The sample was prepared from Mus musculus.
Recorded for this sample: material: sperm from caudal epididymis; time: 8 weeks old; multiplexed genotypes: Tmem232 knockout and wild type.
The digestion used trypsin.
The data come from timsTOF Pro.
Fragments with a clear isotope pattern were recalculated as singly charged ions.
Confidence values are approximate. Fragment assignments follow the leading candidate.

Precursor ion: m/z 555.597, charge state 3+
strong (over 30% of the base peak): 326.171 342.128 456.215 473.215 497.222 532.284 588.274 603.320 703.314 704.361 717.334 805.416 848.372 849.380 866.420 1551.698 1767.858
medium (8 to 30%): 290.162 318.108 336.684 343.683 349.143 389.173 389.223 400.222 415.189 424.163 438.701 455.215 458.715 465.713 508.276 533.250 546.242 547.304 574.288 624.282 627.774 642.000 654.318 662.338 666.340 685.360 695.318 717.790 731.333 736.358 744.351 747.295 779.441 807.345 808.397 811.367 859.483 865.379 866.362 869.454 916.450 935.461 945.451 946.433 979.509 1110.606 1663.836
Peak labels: 326.17 b3, 343.68 y6-H2O(2+), 455.22 b4, 532.28 y4, 603.32 y5, 704.36 y6, 731.33 b6, 805.42 y7, 916.45 y8-H2O
Peptide call: [Delta:H(2)C(2)]-LGEEFEETTADNRK
Certainty: strong, 90%
Competing matches: none close
Explained intensity: 23% | Backbone bonds with an ion: 7 of 13 | Order taken from the database: L1-E3, F5-E6, D11-K14